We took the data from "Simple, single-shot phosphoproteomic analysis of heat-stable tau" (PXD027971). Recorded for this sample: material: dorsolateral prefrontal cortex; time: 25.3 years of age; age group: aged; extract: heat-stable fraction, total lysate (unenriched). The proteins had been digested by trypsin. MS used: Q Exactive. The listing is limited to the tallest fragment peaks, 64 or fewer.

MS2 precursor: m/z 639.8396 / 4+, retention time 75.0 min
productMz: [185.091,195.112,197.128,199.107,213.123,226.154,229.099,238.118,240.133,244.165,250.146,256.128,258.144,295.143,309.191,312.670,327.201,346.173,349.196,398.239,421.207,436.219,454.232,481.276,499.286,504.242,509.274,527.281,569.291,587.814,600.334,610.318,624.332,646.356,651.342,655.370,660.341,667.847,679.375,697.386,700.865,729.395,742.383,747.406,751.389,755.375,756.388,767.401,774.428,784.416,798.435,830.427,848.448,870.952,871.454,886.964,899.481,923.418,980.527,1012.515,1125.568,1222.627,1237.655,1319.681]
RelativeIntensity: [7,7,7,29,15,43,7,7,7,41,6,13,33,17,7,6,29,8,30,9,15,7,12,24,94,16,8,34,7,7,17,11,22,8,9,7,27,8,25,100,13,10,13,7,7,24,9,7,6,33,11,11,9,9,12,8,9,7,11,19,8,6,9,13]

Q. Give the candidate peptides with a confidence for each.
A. TGVPTKAEPMPKPPPETTPTPGTPK (0.99)

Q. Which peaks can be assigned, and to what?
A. 244.165 = y2 +PK, 499.286 = y5 +PGT, 250.146 = y5++, 600.334 = y6 +T, 697.386 = y7 +P, 349.196 = y7++, 798.435 = y8 +T, 899.481 = y9 +T, 1125.568 = y11 +PE, 1222.627 = y12 +P, 1319.681 = y13 +P, 660.341 = y13++, 886.964 = y17++, 258.144 = b3 +TGV, 655.370 = b7, 784.416 = b8 +E, 1012.515 = b10 +PM, 1237.655 = b12 +PK, 226.154 = y2-H2O, 327.201 = y3-H2O, 481.276 = y5-H2O, 679.375 = y7-H2O, 651.342 = y13-H2O++, 240.133 = b3-H2O, 870.952 = b17-H2O++, 195.112 = internal-PP, 197.128 = internal-VP, 199.107 = internal-PT, 229.099 = internal-PM, 238.118 = internal-TPG-H2O, 256.128 = internal-TPG, 398.239 = internal-PTKA, 421.207 = internal-PPPE, 527.281 = internal-PTKAE, 624.332 = internal-PTKAEP, 646.356 = internal-PKPPPE, 871.454 = b17-H2O++ 13C

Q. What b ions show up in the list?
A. b3, b7, b8, b10 and b12.

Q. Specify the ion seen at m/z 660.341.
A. The ion at m/z 660.341 is y13++, corresponding to the last 13 residues (PPPETTPTPGTPK), charge 2+.